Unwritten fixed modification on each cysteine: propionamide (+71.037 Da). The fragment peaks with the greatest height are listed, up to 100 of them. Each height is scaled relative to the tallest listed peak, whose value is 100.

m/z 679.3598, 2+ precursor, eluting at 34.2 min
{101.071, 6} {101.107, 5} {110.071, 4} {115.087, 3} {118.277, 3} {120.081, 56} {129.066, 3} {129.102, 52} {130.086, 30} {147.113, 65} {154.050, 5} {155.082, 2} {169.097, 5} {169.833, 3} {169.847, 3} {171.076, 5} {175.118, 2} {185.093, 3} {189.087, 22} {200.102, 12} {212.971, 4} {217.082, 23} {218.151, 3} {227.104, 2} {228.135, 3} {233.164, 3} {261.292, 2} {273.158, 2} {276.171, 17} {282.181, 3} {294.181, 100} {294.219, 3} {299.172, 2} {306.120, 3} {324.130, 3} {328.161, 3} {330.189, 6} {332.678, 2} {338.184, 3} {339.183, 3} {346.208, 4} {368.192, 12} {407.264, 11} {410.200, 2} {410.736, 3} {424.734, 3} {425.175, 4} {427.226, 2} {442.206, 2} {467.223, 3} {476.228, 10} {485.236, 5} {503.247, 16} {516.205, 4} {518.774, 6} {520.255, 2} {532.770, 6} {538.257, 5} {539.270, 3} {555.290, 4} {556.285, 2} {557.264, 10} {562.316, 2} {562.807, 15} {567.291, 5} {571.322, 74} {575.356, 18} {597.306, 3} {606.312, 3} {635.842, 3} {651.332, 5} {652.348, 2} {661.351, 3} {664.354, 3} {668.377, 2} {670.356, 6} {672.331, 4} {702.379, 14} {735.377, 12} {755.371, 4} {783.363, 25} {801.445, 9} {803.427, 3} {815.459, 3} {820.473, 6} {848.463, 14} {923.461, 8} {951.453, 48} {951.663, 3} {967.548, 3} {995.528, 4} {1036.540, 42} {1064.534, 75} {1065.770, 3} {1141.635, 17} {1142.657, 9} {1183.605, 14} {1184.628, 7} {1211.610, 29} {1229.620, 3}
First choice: SEPSRPEPAIFK, 99%
Modifications: none
Monoisotopic mass: 1356.7038 Da
Mass error: +0.9 ppm
Backbone bonds with an ion: 7 of 11
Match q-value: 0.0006
Protein match: Thiosulfate sulfurtransferase (TST, P00586)
Protein's organism: Bos taurus
Specificity: one end was not made by the enzyme
Labelled peaks: 147.113 y1, 294.181 y2, 407.264 y3, 575.356 y5, 801.445 y7, 1141.635 y10, 571.322 y10++, 635.842 y11++, 217.082 b2, 557.264 b5, 783.363 b7, 951.453 b9, 476.228 b9++, 1064.534 b10, 532.770 b10++, 1211.610 b11, 606.312 b11++, 129.102 y1-H2O, 130.086 y1-NH3, 276.171 y2-H2O, 562.316 y10-H2O++, 562.807 y10-NH3++, 467.223 b9-H2O++, 597.306 b11-H2O++, 189.087 a2, 755.371 a7, 923.461 a9, 1036.540 a10, 1183.605 a11, 670.356 precursor-H2O++, 169.097 internal PA, 185.093 internal PS, 227.104 internal EP, 282.181 internal PAI, 567.291 internal PSRPE, 101.107 imm. K, 120.081 imm. F

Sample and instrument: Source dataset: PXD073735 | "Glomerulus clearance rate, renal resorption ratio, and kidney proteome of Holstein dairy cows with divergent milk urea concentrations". The sample was taken from Bos taurus. Sample details: strain: German Holstein; material: kidney cortex and medulla; medium: total mixed ration, 15% crude protein. Protein digestion was performed with trypsin. Analysis was carried out on Q Exactive HF.